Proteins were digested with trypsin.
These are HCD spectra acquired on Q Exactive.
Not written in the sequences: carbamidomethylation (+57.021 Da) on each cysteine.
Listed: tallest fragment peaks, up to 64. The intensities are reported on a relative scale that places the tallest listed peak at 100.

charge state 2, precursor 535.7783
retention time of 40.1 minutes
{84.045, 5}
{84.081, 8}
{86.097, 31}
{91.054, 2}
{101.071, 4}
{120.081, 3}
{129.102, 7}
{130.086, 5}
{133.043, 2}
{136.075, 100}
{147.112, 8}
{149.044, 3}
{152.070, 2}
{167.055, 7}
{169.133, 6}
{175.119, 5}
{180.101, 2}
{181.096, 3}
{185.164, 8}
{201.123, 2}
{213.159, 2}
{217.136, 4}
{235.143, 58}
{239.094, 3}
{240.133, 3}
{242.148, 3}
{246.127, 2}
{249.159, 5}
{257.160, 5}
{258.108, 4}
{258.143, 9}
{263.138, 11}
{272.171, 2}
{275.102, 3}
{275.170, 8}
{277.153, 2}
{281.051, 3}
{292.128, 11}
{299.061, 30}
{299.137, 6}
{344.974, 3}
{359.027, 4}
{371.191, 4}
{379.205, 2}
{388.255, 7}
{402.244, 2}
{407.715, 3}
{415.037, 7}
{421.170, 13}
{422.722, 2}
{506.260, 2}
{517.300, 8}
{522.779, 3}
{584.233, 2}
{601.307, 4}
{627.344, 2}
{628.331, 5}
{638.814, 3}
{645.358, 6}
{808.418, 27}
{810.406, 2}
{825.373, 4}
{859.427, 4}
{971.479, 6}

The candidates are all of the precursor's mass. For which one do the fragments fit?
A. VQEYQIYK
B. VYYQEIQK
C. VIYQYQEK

Answer: B (VYYQEIQK). In terms of matched b and y ions, the counts are 2 for A, 8 for B and 3 for C.

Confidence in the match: firm
Peaks accounted for:
imm(E-18)	84.045
imm(K-17)	84.081
imm(L/I)	86.097
imm(Q)	101.071
y1-18	129.102
y1-17	130.086
imm(Y)	136.075
y1	147.112
a2	235.143
internal IQ	242.148
y2-18	257.160
internal QE	258.108
y2-17	258.143
b2	263.138
y2	275.170
internal YQ	292.128
internal QEI	371.191
y3	388.255
internal YQE	421.170
y4	517.300
internal YYQE	584.233
y5-18	627.344
y5-17	628.331
y5	645.358
y6	808.418
y7	971.479